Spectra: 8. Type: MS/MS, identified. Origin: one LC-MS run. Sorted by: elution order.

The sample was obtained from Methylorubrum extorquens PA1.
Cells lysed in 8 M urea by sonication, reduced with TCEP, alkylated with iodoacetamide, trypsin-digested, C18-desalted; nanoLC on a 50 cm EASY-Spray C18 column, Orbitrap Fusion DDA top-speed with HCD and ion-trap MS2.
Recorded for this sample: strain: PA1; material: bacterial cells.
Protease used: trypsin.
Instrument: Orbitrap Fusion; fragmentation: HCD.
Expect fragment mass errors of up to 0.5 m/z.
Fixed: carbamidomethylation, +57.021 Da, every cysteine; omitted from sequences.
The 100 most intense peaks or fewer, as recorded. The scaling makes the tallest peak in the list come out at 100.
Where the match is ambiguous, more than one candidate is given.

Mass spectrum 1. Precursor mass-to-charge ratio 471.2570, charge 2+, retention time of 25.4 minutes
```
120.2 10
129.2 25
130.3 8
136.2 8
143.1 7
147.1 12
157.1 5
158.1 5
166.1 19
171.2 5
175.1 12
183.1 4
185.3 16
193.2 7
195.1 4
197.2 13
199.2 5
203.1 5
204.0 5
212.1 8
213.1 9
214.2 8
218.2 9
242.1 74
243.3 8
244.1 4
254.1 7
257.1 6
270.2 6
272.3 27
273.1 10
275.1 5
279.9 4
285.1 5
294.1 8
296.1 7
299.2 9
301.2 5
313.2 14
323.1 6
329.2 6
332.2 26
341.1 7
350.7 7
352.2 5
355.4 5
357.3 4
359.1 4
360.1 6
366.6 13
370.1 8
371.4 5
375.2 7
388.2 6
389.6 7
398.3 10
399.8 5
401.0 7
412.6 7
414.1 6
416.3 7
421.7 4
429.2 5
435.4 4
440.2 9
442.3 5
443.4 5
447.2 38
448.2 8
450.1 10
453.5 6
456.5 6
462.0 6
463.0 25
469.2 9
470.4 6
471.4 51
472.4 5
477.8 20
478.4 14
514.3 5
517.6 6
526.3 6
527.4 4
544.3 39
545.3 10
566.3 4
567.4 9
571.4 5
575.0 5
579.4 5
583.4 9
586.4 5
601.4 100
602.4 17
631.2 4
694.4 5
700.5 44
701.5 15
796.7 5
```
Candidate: AGLVGPN(deam)GAGK [almost certain, 98%]
Calculated monoisotopic mass: 940.4978 Da
Error: +1.8 ppm
Intensity explained: 40%
Observed mass: 940.499 Da
Stretches of unproven order: A1-L3, G8-G10
Fragment matches: y7+ at 601.4 | b3+ at 242.1 | y8+ at 700.5 | y6+ at 544.3 | y5+ at 447.2 | y4+ at 332.2 | b2+ or y1-H2O+ at 129.2 | y7+ M+1 at 602.4 | y8+ M+1 at 701.5 | a4+ at 313.2 | y1+ at 147.1 | b5+ at 398.3 | y6+ M+1 at 545.3 | y7-H2O+ at 583.4 | y5+ M+1 at 448.2 | b4+ at 341.1

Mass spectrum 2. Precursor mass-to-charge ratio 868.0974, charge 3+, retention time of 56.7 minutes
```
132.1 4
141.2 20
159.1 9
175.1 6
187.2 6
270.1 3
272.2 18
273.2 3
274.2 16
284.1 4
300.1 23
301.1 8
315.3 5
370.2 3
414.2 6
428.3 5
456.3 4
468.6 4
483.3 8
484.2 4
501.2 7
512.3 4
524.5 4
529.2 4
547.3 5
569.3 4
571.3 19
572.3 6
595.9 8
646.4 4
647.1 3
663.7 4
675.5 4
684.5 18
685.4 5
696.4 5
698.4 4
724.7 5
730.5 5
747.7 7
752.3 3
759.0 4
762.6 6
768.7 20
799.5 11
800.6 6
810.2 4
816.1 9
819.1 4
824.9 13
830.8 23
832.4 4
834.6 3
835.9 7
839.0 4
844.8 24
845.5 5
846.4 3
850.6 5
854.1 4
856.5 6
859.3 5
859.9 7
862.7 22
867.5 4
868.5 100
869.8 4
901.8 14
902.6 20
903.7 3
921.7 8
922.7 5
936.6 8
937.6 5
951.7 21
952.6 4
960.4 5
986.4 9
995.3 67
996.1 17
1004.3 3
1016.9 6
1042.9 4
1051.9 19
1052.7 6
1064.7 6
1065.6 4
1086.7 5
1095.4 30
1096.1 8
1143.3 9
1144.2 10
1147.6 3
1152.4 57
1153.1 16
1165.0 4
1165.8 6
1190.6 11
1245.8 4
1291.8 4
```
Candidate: IWNSLSVN(deam)GHSDQVQHDLPAEVR [highly likely, 90%] / IWNSLSVNGHSDQVQ(deam)HDLPAEVR [less likely, 5%]
The peaks do not settle the modification site.
Calculated monoisotopic mass: 2601.2572 Da
Error: +5.1 ppm
Intensity explained: 52%
Observed mass: 2601.270 Da
Stretches of unproven order: S11-D12, Q13-V14, P19-E21
Fragment matches for the leading candidate: y18++ at 995.3 | y21++ at 1152.4 | y20++ at 1095.4 | y15++ at 844.8 | y22+++ at 830.8 | b2+ at 300.1 | y17++ at 951.7 | b16++ at 902.6 | y21+++ at 768.7 | y19++ at 1051.9 | y5+ at 571.3 | y6+ at 684.5 | a2+ at 272.2 | y2+ at 274.2 | y16++ at 901.8 | y7+ at 799.5 | y14++ at 816.1 | W immonium at 159.1 | b4-H2O+ at 483.3 | y8+ at 936.6 | b4+ at 501.2 | y13++ at 747.7 | y5+ M+1 at 572.3 | y1+ at 175.1 | b3+ at 414.2 | y7+ M+1 at 800.6 | y9+ at 1064.7 | b18++ at 1016.9 | y8+ M+1 at 937.6 | y6+ M+1 at 685.4 | y4-H2O+ at 456.3 | y11+ at 1291.8 | b21++ at 1165.0 | y9+ M+1 at 1065.6 | y11++ at 646.4

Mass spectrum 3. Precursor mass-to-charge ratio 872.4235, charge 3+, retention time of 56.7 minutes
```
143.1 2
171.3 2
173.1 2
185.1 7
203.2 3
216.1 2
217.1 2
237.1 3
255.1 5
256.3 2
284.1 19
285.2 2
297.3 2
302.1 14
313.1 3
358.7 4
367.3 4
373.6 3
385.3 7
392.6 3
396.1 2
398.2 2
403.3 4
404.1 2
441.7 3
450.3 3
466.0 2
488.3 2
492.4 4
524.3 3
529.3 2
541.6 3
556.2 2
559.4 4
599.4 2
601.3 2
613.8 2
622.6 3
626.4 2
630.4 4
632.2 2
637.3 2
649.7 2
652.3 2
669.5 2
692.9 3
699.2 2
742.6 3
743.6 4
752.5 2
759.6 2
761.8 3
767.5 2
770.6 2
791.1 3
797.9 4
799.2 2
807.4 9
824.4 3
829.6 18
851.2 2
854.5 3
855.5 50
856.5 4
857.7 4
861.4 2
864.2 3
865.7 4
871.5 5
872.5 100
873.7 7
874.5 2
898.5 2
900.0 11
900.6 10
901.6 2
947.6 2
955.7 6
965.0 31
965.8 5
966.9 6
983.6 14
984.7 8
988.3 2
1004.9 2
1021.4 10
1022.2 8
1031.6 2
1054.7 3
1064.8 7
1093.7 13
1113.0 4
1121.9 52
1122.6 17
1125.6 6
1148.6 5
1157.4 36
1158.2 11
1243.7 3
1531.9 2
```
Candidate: DSVAGGSIESVEATEAETPPEN(deam)LRR [highly likely, 85%] / another sequence or form [less likely, 15%]
Calculated monoisotopic mass: 2614.2358 Da
Error: +4.9 ppm
Intensity explained: 37%
Observed mass: 2614.249 Da
Stretches of unproven order: D1-S2, S10-V11, E12-T14, E15-A16, T18-E21, N22-R25
Fragment matches: y21++ at 1121.9 | y22++ at 1157.4 | y17++ at 965.0 | b3-H2O+ at 284.1 | y8+ at 983.6 | b3+ at 302.1 | y20++ at 1093.7 | y16++ at 900.6 | y18++ at 1021.4 | y14++ at 807.4 | y8+ M+1 at 984.7 | b2-H2O+ at 185.1 | y19++ at 1064.8 | b20-H2O++ at 955.7 | y22-H2O++ at 1148.6 | y4+ at 559.4 | b2+ at 203.2 | b16++ at 752.5 | b14++ at 652.3

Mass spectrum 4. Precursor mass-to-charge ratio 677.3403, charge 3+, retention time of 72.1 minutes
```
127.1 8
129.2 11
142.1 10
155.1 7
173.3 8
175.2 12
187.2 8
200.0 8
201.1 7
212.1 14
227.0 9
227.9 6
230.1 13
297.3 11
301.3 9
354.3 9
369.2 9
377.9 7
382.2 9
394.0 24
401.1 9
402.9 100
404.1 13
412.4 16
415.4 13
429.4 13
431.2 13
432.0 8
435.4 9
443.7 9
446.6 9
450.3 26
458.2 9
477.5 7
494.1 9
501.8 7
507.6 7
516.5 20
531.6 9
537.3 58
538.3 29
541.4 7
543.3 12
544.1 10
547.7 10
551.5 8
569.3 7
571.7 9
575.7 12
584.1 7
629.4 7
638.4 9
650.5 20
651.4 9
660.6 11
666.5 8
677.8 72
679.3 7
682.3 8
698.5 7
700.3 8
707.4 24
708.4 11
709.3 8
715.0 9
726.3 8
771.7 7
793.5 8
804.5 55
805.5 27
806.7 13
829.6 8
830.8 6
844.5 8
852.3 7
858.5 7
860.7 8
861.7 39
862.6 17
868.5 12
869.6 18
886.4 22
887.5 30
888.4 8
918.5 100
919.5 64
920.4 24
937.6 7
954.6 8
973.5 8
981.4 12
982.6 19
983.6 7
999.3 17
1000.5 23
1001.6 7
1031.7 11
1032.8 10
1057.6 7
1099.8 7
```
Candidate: TQAQN(deam)GGGGGGLLGGPGLSGAFR [highly likely, 85%] / another sequence or form [less likely, 15%]
Calculated monoisotopic mass: 2028.9977 Da
Error: +0.7 ppm
Intensity explained: 45%
Observed mass: 2028.999 Da
Stretches of unproven order: T1-Q2, A3-Q4, N5-G11, G20-F22
Fragment matches: y10+ at 918.5 | y8++ at 402.9 | y10+ M+1 at 919.5 | y5+ at 537.3 | y8+ at 804.5 | y9+ at 861.7 | y8+ M+1 at 805.5 | y4+ at 450.3 | y7+ at 707.4 | b11+ at 886.4 | y11++ at 516.5 | y6+ at 650.5 | y9+ M+1 at 862.6 | b2-H2O+ at 212.1 | b2+ at 230.1 | b4+ at 429.4 | y1+ at 175.2 | b12-H2O+ at 981.4 | y7+ M+1 at 708.4 | y11+ at 1031.7 | b11++ at 443.7 | y7++ at 354.3 | y6+ M+1 at 651.4 | y9-NH3+ at 844.5

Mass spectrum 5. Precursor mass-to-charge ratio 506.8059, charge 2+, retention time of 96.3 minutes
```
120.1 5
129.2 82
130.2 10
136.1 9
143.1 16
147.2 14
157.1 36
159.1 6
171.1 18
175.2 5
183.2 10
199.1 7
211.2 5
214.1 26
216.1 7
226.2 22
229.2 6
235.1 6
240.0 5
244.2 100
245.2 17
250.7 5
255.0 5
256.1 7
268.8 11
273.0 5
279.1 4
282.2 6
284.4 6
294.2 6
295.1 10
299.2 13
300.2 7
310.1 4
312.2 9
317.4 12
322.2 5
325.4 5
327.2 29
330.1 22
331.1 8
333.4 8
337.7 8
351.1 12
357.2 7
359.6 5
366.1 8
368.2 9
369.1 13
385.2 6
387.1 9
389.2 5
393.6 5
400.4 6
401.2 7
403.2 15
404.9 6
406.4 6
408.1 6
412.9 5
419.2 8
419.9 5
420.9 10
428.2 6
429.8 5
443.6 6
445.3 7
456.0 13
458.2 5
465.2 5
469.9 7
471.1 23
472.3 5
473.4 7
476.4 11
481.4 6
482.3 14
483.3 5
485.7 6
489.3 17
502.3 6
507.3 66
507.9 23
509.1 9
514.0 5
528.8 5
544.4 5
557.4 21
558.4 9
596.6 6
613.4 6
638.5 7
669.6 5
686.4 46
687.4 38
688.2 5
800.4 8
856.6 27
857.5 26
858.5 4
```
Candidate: (carb)-LGIESIIPK [highly likely, 90%]
Calculated monoisotopic mass: 1011.5964 Da
Error: +0.8 ppm
Intensity explained: 35%
Observed mass: 1011.597 Da
Stretches of unproven order: S5-I6
Fragment matches: y2+ at 244.2 | a1+ at 129.2 | y6+ at 686.4 | b1+ at 157.1 | b3+ at 327.2 | y8+ at 856.6 | b2+ at 214.1 | y2-H2O+ at 226.2 | y5+ at 557.4 | y1+ at 147.2 | a3+ at 299.2 | y5+ M+1 at 558.4 | y3+ at 357.2

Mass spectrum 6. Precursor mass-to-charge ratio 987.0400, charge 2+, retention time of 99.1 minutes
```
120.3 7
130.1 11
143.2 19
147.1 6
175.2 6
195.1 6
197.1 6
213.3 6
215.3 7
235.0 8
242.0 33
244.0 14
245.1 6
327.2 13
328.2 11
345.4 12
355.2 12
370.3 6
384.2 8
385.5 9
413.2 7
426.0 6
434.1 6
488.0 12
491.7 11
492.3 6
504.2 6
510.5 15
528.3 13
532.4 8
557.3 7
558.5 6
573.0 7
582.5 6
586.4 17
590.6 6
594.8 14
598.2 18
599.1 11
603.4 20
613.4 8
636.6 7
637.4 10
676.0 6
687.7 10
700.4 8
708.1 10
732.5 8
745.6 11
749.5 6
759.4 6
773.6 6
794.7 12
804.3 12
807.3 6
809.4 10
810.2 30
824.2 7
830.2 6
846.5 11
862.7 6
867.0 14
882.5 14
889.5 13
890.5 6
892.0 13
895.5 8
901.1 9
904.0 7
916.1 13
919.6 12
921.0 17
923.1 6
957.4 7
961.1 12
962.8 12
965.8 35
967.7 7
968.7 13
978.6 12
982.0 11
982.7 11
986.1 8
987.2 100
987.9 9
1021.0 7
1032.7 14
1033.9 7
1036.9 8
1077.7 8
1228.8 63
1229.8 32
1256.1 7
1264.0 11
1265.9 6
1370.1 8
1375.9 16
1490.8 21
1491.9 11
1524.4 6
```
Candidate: (carb)-VVLKDFPVLGAESLEASR [highly likely, 90%]
Calculated monoisotopic mass: 1972.0629 Da
Error: +1.3 ppm
Intensity explained: 27%
Observed mass: 1972.065 Da
Stretches of unproven order: P7-V8, A11-S17
Fragment matches: y12+ at 1228.8 | b2+ at 242.0 | y12+ M+1 at 1229.8 | y15++ at 810.2 | y14+ at 1490.8 | b1+ at 143.2 | y13+ at 1375.9 | y10+ at 1032.7 | a3+ at 327.2 | y17++ at 916.1 | b3+ at 355.2 | y9+ at 919.6 | y14+ M+1 at 1491.9 | b6+ at 745.6 | y10+ M+1 at 1033.9 | F immonium at 120.3 | y1+ at 175.2 | y8+ at 862.7

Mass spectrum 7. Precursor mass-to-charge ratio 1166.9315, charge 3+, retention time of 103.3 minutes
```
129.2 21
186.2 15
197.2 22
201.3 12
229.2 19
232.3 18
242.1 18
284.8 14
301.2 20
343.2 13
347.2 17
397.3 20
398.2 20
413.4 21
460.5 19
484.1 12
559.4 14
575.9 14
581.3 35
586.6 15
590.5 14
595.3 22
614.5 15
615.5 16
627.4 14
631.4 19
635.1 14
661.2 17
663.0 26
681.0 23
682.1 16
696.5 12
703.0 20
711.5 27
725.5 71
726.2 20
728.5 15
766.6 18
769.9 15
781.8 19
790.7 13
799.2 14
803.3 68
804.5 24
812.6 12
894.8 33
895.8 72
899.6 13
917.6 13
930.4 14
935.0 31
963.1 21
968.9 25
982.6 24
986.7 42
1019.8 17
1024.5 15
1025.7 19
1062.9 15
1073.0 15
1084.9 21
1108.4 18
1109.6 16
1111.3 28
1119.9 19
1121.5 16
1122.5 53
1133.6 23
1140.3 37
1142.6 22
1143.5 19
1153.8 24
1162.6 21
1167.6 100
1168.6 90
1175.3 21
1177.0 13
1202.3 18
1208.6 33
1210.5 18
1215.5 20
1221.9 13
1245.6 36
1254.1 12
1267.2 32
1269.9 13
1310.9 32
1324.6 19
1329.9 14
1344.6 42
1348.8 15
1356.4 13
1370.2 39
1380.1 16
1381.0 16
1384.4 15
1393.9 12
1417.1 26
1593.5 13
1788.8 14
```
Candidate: KLGLGEAGGSLLAPNALFPSPDALSGACMIEIDGR with an M+1 precursor [highly likely, 90%]
Calculated monoisotopic mass: 3496.7694 Da
Intensity explained: 13%
Observed mass: 3497.773 Da (M+1 peak)
Stretches of unproven order: K1-L2, G3-G8, G9-A16, P19-L24, G26-I32, G34-R35
Fragment matches: b16++ at 725.5 | b6-NH3+ at 581.3 | y17++ at 894.8 | y11+ at 1208.6 | y18++ at 968.9 | b8+ at 726.2 | b2+ at 242.1 | y2+ at 232.3 | y3+ at 347.2 | y10+ at 1121.5 | y17+ at 1788.8

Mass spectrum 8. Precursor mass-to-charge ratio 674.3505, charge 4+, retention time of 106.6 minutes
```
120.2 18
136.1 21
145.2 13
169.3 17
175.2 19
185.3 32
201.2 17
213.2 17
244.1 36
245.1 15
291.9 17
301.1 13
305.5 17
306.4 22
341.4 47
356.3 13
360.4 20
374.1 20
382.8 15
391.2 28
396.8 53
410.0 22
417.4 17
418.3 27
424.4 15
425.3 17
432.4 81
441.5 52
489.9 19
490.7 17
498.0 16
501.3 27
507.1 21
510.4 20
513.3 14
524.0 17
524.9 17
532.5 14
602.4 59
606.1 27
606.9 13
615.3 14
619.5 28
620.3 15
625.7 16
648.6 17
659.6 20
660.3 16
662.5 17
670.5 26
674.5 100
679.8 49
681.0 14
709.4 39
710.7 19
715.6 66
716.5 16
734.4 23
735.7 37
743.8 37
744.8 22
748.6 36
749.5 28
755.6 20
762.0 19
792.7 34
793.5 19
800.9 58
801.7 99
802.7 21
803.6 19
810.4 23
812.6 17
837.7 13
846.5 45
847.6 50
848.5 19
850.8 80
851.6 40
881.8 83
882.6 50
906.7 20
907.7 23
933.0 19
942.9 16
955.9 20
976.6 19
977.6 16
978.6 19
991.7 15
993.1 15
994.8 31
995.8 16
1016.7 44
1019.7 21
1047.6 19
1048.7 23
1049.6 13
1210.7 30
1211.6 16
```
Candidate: N(deam)GARLPVTALVDQFYAEVEAMGGKR with an M+1 precursor [highly likely, 90%]
Calculated monoisotopic mass: 2692.3643 Da
Intensity explained: 35%
Observed mass: 2693.373 Da (M+1 peak)
Stretches of unproven order: N1-A3, R4-L5, P6-V7, A20-M21, G23-K24
Fragment matches: b9+ at 881.8 | y15++ at 850.8 | y14++ at 800.9 | b9++ at 441.5 | b9+ M+1 at 882.6 | y8+ at 847.6 | y12++ at 679.8 | b7+ at 709.4 | y13++ at 743.8 | b3+ at 244.1 | y7+ at 748.6 | b10+ at 994.8 | y11+ at 1210.7 | y6+ at 619.5 | y11++ at 606.1 | Y immonium at 136.1 | y3+ at 360.4 | y10+ at 1047.6 | y9+ at 976.6 | y1+ at 175.2 | y8+ M+1 at 848.5 | F immonium at 120.2 | y4+ at 417.4 | b10++ at 498.0 | b10+ M+1 at 995.8 | y11+ M+1 at 1211.6 | y17++ at 942.9 | y6+ M+1 at 620.3 | y18++ at 993.1 | b5+ at 513.3 | a2+ at 145.2